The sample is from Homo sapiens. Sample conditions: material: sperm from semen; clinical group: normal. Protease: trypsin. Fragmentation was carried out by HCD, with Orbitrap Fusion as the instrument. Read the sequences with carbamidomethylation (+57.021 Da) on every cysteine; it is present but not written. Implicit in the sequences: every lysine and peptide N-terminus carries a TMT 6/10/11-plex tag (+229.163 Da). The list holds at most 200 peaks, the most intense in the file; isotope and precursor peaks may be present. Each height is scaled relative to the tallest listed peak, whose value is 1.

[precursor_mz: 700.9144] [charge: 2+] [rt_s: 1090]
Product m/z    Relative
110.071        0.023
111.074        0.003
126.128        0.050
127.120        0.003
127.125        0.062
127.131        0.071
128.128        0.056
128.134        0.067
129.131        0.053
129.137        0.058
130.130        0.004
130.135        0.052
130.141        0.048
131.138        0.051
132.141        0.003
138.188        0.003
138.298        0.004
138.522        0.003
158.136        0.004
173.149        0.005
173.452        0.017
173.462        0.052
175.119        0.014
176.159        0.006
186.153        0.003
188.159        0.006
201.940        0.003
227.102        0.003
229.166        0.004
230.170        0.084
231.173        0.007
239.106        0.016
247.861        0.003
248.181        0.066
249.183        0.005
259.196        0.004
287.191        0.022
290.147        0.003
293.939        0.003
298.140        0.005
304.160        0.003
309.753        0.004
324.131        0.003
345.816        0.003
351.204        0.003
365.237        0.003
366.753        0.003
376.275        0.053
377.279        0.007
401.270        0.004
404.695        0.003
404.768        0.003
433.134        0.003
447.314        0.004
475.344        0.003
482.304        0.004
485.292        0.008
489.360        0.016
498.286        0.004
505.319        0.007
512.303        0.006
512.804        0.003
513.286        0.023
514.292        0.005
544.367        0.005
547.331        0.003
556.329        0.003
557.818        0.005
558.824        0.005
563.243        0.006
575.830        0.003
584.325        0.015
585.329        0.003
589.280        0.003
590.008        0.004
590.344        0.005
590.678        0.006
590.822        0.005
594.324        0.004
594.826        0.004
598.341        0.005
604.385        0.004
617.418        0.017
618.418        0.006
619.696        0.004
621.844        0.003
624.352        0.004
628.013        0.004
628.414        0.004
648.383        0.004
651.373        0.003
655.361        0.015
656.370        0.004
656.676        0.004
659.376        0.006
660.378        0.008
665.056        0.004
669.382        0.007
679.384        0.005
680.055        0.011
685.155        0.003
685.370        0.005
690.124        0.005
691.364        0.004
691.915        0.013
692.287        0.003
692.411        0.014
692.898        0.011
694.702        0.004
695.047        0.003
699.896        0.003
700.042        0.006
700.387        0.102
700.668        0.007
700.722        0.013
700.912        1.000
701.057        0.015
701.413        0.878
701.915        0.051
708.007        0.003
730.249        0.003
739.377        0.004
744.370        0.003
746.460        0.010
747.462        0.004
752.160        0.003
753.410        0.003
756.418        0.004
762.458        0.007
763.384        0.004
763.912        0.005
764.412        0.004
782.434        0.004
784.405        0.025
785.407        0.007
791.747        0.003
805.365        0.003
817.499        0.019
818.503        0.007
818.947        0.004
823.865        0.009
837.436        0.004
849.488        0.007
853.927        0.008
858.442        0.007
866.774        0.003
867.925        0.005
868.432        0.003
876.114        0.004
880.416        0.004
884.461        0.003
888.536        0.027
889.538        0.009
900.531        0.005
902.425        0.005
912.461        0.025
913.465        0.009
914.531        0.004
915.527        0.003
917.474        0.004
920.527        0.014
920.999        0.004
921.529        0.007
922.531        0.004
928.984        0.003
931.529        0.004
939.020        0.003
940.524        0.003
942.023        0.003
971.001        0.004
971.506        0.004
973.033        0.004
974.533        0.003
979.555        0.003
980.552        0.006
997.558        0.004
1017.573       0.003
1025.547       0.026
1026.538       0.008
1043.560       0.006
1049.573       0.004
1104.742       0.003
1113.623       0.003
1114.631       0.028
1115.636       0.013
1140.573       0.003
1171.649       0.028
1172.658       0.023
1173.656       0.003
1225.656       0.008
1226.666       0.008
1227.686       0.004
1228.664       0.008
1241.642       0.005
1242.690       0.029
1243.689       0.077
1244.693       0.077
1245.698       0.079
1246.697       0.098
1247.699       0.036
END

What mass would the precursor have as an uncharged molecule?
The value is 1399.814 Da, the product of (m/z − 1.00728) and 2.

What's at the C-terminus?
Lysine, symbol K.

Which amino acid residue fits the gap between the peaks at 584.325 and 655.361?
Observed 71.036, residue mass 71.037, matched to alanine (A).

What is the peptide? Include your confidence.
GPEAAEQLK (confidence 99%)

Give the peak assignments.
700.912: parent(2+), 701.413: parent(2+) iso1, 230.170: intact tag, 127.131: reporter ion, 128.134: reporter ion, 127.125: reporter ion, 129.137: reporter ion, 128.128: reporter ion, 129.131: reporter ion, 376.275: y1, 130.135: reporter ion, 131.138: reporter ion, 701.915: parent(2+) iso2, 126.128: reporter ion, 130.141: reporter ion, 1114.631: y8, 888.536: y6, 1025.547: b8, 784.405: b6, 912.461: b7, 513.286: b3, 287.191: b1, 817.499: y5, 617.418: y3, 489.360: y2, 655.361: b5, 584.325: b4, 1115.636: y8 iso1, 746.460: y4, 913.465: b7 iso1, 889.538: y6 iso1, 485.292: a3, 231.173: intact tag iso1, 377.279: y1 iso1, 818.503: y5 iso1, 785.407: b6 iso1, 618.418: y3 iso1, 557.818: y8(2+), 298.140: int. PEA, 514.292: b3 iso1, 997.558: a8, 259.196: a1, 130.130: reporter ion, 747.462: y4 iso1, 656.370: b5 iso1, 127.120: reporter ion, 1017.573: y7, 556.329: a4, 585.329: b4 iso1, 132.141: reporter ion iso1

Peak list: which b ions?
b1, b3, b4, b5, b6, b7 and b8.

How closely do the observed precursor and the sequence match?
The theoretical value, m/z 700.9111, yields a relative error of +4.7 ppm.

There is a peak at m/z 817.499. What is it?
m/z 817.499, ion y5, the last 5 residues (AEQLK), charge 1+.